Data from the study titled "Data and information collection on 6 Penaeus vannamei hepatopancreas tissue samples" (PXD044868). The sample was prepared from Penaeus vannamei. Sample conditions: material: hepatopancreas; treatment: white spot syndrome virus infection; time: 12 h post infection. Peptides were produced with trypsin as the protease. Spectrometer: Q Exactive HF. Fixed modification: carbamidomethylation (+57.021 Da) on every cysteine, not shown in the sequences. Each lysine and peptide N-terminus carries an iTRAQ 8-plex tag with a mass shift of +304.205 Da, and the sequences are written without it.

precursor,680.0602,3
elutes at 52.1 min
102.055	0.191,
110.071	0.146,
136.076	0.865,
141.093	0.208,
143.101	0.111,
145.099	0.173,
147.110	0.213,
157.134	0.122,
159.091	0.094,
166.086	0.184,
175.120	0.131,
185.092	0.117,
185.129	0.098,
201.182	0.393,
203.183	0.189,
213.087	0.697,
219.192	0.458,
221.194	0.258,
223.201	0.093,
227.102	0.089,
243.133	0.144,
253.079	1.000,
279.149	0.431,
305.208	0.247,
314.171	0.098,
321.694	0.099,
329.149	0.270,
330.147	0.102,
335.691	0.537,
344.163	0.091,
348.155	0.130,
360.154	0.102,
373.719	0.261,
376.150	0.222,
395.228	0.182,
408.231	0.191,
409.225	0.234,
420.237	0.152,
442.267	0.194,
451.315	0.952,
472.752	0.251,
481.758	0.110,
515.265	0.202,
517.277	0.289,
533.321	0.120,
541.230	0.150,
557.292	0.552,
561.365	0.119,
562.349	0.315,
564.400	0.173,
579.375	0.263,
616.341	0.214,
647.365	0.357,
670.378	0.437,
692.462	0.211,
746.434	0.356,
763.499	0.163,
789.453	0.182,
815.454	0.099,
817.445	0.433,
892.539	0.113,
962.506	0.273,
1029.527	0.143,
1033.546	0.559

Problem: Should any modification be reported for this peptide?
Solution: None to report.

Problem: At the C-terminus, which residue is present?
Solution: Lysine, i.e. K.

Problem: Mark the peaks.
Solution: 102.055 (imm(E)) | 314.171 (int. EAL) | 420.237 (b1) | 451.315 (y1) | 533.321 (b2) | 561.365 (y2-H2O) | 562.349 (y2-NH3) | 579.375 (y2) | 647.365 (b3) | 692.462 (y3) | 746.434 (b4) | 763.499 (y4) | 815.454 (b5-H2O) | 892.539 (y5) | 962.506 (b6) | 1033.546 (b7)

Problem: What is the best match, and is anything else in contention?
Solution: DLNVSEALEALQK
P(correct): 99%